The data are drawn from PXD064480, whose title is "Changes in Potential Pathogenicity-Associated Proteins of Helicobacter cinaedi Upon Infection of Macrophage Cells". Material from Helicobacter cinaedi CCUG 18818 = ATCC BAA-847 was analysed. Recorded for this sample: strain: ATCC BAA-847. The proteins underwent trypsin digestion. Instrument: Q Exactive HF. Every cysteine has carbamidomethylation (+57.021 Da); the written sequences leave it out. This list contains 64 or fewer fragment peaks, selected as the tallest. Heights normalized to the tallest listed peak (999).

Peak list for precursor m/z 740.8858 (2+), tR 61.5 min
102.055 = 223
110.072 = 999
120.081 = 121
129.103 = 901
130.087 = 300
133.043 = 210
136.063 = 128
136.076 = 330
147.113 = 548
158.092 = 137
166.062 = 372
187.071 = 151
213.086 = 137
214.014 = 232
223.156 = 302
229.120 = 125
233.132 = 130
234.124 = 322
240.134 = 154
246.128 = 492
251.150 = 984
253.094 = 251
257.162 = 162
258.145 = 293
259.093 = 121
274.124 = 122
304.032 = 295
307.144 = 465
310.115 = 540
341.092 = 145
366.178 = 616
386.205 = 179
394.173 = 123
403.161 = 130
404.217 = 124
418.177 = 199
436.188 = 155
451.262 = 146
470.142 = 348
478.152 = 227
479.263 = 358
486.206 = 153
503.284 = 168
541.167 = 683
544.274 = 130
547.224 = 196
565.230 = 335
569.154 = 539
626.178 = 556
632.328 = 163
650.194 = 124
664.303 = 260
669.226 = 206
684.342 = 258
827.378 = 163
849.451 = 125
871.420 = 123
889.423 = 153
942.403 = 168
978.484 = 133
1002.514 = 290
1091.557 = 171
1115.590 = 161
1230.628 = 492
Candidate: LHDLIQEEVEQK, high
Calculated monoisotopic mass: 1479.7569 Da
Mass error: +0.1 ppm
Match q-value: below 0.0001
Measured neutral mass: 1479.757 Da
Stretches of unproven order: Q6-E7, E10-Q11
Ions assigned:
102.055 = 223 "Imm-E"
110.072 = 999 "Imm-H"
120.081 = 121 "?"
129.103 = 901 "y1-18"
130.087 = 300 "y1-17"
133.043 = 210 "?"
136.063 = 128 "?"
136.076 = 330 "?"
147.113 = 548 "y1"
158.092 = 137 "?"
166.062 = 372 "?"
187.071 = 151 "?"
213.086 = 137 "?"
214.014 = 232 "?"
223.156 = 302 "a2"
229.120 = 125 "?"
233.132 = 130 "?"
234.124 = 322 "?"
240.134 = 154 "?"
246.128 = 492 "?"
251.150 = 984 "b2"
253.094 = 251 "?"
257.162 = 162 "y2-18"
258.145 = 293 "y2-17"
259.093 = 121 "?"
274.124 = 122 "?"
304.032 = 295 "?"
307.144 = 465 "?"
310.115 = 540 "?"
341.092 = 145 "?"
366.178 = 616 "b3"
386.205 = 179 "y3-18"
394.173 = 123 "?"
403.161 = 130 "?"
404.217 = 124 "y3"
418.177 = 199 "?"
436.188 = 155 "?"
451.262 = 146 "?"
470.142 = 348 "?"
478.152 = 227 "?"
479.263 = 358 "b4"
486.206 = 153 "?"
503.284 = 168 "y4"
541.167 = 683 "?"
544.274 = 130 "?"
547.224 = 196 "?"
565.230 = 335 "?"
569.154 = 539 "?"
626.178 = 556 "?"
632.328 = 163 "y5"
650.194 = 124 "?"
664.303 = 260 "?"
669.226 = 206 "?"
684.342 = 258 "y11^2+"
827.378 = 163 "?"
849.451 = 125 "b7"
871.420 = 123 "y7-18"
889.423 = 153 "y7"
942.403 = 168 "?"
978.484 = 133 "b8"
1002.514 = 290 "y8"
1091.557 = 171 "?"
1115.590 = 161 "y9"
1230.628 = 492 "y10"